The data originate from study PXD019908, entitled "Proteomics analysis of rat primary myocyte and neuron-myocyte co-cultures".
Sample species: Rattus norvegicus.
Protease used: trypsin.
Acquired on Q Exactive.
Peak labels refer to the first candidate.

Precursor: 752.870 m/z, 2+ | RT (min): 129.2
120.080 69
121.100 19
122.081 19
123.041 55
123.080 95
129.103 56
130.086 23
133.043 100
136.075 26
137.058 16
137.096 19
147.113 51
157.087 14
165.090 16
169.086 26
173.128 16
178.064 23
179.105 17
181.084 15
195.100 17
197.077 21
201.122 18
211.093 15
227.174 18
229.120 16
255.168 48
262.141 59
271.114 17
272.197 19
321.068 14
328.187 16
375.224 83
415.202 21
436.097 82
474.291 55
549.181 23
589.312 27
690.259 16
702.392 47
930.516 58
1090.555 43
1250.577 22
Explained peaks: 147.113: y1 +K, 262.141: y2 +D, 375.224: y3 +L, 474.291: y4 +V, 930.516: y8, 1090.555: y9 +C(cam), 1250.577: y10 +C(cam), 255.168: b2 +(fo)-LI, 415.202: b3 +C(cam), 690.259: b5 +C(cam)D, 129.103: y1-H2O, 130.086: y1-NH3, 227.174: a2, 201.122: internal DI-CO, 229.120: internal DI, 321.068: internal C(cam)C(cam), 328.187: internal LDV, 436.097: internal C(cam)C(cam)D, 549.181: internal IC(cam)C(cam)D, 133.043: Imm-C(cam)
Top hit: (fo)-LIC(cam)C(cam)DILDVLDK - very likely, 90%
Elemental formula: C64H109N15O22S2
Monoisotopic mass: 1503.7313 Da
Intensity explained: 57%
Bonds covered: 8 of 11
Protein match: 14-3-3 protein epsilon (Ywhae, P62260)
Location: 95-106
Observed mass: 1503.725 Da